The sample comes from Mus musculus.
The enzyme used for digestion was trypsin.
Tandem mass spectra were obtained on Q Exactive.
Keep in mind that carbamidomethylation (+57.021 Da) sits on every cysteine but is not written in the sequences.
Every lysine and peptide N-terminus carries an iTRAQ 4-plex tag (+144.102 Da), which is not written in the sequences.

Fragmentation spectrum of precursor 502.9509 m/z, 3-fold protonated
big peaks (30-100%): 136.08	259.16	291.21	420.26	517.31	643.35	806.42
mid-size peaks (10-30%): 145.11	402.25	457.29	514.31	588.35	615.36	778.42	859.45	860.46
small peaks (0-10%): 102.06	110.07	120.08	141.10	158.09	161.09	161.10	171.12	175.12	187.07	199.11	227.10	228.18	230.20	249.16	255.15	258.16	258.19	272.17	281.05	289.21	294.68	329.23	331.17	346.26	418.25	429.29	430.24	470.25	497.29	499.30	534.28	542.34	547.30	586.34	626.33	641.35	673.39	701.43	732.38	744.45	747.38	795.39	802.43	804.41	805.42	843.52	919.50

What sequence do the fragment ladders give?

The uncharged mass of the precursor at m/z 502.9509 (3+) is 1505.831 Da.

Reading the y ions from the C-terminus, with water plus a proton (19.018) as the start:
y1 291.21: +272.19 = K(+144.10)
y2 420.26: +129.05 = E
y3 517.31: +97.05 = P
y4 588.35: +71.04 = A
y5 701.43: +113.08 = L/I
From the last y ion up to MH+: 805.41 = an open gap

b series from the N-terminal end, starting value H+ (1.007):
b1 258.19: +257.18 = L/I with the terminal +144.10
b2 329.23: +71.04 = A
b3 457.29: +128.06 = Q
b4 514.31: +57.02 = G
b5 643.35: +129.04 = E
b6 806.42: +163.07 = Y
b7 919.50: +113.08 = L/I

Matched peptide: LAQGEYIAPEK. Calculated mass: 1505.833 Da. The masses do not tell L from I, so that choice is not read from the ladders.

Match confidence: 99%
Ions assigned: immonium E at 102.06; immonium Y at 136.08; intact tag at 145.11; int(GE) at 187.07; int(PE-CO) at 199.11; int(PE) at 227.10; a1 at 230.20; b1 at 258.19; y3²⁺ at 259.16; y1 at 291.21; y4²⁺ at 294.68; b2 at 329.23; y2-H2O at 402.25; y2 at 420.26; a3 at 429.29; b3 at 457.29; y3-H2O at 499.30; b4 at 514.31; y3 at 517.31; y4 at 588.35; a5 at 615.36; b5-NH3 at 626.33; b5 at 643.35; y5 at 701.43; a6 at 778.42; b6 at 806.42; b7 at 919.50